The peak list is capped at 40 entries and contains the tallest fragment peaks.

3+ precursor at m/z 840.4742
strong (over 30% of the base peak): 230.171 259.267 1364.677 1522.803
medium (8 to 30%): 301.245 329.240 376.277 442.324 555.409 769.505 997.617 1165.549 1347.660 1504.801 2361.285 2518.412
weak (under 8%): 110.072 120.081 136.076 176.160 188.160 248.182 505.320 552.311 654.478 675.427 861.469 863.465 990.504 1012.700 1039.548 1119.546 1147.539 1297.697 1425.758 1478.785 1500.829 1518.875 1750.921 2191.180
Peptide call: no confident match

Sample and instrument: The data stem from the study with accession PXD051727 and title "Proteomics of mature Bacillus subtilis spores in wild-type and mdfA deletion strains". Material from Bacillus subtilis PY79 was analysed. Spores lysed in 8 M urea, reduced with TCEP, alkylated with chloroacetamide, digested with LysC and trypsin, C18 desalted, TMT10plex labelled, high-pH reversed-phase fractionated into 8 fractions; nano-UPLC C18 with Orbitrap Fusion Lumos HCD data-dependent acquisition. Recorded for this sample: strain: PY79; material: mature spores; extract: high pH reversed-phase peptide fraction; fraction: 5. Protease used: trypsin.